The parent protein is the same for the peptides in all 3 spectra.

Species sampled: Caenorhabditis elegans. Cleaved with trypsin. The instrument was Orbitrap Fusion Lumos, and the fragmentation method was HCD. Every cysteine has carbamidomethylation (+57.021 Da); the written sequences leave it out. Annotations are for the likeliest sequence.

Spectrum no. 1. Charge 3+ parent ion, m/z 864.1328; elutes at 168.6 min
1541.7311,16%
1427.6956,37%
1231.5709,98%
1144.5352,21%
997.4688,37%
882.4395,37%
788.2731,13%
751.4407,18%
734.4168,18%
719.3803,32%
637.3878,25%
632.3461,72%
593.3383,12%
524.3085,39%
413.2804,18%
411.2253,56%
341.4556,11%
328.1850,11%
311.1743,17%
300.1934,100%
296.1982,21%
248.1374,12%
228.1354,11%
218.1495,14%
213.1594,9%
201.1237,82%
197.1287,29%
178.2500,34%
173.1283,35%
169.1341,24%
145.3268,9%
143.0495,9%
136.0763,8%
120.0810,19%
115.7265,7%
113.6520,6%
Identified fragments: 120.0810: imm(F); 136.0763: imm(Y); 169.1341: PV-CO internal; 173.1283: a2+; 197.1287: PV internal; 201.1237: b2+; 213.1594: IV internal; 218.1495: y2+; 228.1354: IN internal; 296.1982: PVV internal; 300.1934: b3+; 311.1743: NPV internal; 328.1850: VDL internal; 411.2253: PVVD internal; 413.2804: b4+; 524.3085: PVVDL internal; 632.3461: y6+; 719.3803: y7+; 882.4395: y8+; 997.4688: y9+; 1144.5352: y10+; 1231.5709: y11+; 1427.6956: y13+; 1541.7311: y14+
Rank 1: SIVLPVVDLINPVSFDYSPSMVAK
Conf.: secure

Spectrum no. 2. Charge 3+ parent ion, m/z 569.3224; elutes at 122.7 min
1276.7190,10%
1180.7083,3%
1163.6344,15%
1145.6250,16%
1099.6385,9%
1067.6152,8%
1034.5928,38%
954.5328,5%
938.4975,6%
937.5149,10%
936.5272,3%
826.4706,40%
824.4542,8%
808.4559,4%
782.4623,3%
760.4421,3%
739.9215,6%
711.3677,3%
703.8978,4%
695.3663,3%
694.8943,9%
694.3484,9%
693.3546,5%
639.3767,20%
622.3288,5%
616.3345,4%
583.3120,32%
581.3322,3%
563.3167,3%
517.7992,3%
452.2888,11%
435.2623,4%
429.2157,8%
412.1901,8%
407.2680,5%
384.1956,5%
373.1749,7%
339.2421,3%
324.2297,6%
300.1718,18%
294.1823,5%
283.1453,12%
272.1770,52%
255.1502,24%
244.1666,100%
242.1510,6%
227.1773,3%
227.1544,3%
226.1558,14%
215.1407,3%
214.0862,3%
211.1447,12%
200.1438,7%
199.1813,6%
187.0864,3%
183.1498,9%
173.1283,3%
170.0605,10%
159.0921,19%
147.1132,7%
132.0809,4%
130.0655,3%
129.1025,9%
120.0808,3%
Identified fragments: 129.1025: y1-H2O+; 147.1132: y1+; 159.0921: imm(W); 183.1498: PL-CO internal; 199.1813: LL-CO internal; 211.1447: PL internal; 226.1558: y2-H2O+; 227.1773: LL internal; 242.1510: LQ internal; 244.1666: y2+; 272.1770: a2+; 300.1718: b2+; 324.2297: PLL internal; 339.2421: PIK internal; 373.1749: KED internal; 429.2157: b3+; 452.2888: PLLQ internal; 563.3167: precursor-H2O+++; 583.3120: PIKED internal; 616.3345: y5+; 639.3767: y11++; 694.8943: y12-H2O++; 703.8978: y12++; 760.4421: y13++; 808.4559: y7-H2O+; 826.4706: y7+; 936.5272: y8-H2O+; 954.5328: y8+; 1067.6152: y9+; 1180.7083: y10+
Rank 1: WLEPLLQPIKEDPK
Conf.: secure

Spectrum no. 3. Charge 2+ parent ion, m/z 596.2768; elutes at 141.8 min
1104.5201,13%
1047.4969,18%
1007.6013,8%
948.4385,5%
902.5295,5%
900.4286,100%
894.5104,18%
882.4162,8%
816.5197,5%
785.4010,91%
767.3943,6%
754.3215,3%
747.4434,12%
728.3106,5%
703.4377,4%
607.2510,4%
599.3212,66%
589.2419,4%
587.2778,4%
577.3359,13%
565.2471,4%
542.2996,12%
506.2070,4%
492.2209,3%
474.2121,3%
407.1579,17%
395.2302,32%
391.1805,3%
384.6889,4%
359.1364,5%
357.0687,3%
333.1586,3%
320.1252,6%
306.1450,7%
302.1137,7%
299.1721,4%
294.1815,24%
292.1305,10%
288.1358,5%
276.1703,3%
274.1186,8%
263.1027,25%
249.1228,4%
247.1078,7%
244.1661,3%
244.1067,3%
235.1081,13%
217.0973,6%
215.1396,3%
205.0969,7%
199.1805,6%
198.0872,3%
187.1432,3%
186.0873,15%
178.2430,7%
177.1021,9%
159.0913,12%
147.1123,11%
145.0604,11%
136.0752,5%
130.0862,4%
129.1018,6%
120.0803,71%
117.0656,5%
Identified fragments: 117.0656: a2+; 120.0803: imm(F); 129.1018: y1-H2O+; 130.0862: y1-NH3+; 145.0604: b2+; 147.1123: y1+; 159.0913: imm(W); 177.1021: GF-CO internal; 205.0969: GF internal; 235.1081: FD-CO internal; 244.1067: WG internal; 249.1228: FT internal; 263.1027: FD internal; 274.1186: b3-H2O+; 276.1703: y2-H2O+; 288.1358: GFT-H2O internal; 292.1305: b3+; 294.1815: y2+; 302.1137: DW internal; 306.1450: GFT internal; 320.1252: GFD internal; 359.1364: DWG internal; 384.6889: y6-NH3++; 391.1805: WGF internal; 395.2302: y3+; 407.1579: b4+; 506.2070: GFDW internal; 542.2996: y4+; 587.2778: precursor-H2O++; 599.3212: y5+; 767.3943: y6-H2O+; 785.4010: y6+; 882.4162: y7-H2O+; 900.4286: y7+; 1047.4969: y8+; 1104.5201: y9+
Rank 1: SGFDWGFTFK
Conf.: secure

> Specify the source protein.
Probable N-acetylgalactosaminyltransferase 8 (gly-8, O45293).

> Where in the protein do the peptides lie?
WLEPLLQPIKEDPK (212-225), SIVLPVVDLINPVSFDYSPSMVAK (226-249), SGFDWGFTFK (250-259).

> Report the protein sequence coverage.
Residues covered: 48; residues in the protein: 421; coverage: 11%.